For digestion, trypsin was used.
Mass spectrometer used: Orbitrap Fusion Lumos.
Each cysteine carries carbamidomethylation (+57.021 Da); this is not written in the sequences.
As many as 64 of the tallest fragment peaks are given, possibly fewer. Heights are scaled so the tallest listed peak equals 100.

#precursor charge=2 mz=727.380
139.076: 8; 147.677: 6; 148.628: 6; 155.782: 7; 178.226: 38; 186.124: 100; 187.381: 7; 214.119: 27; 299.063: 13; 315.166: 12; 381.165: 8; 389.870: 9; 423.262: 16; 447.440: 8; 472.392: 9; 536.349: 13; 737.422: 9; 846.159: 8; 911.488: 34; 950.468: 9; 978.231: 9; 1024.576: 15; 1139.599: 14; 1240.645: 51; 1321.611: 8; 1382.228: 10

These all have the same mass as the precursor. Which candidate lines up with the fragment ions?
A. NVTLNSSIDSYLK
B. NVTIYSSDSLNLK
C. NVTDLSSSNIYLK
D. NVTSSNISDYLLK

Select C (NVTDLSSSNIYLK). Matches among the b and y ions: 5 for A, 4 for B, 9 for C and 5 for D.

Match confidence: 0.99
Marked peaks: {"423.26": "y3", "536.35": "y4", "737.42": "y6", "911.49": "y8", "1024.58": "y9", "1139.60": "y10", "1240.65": "y11", "214.12": "b2", "315.17": "b3", "186.12": "a2"}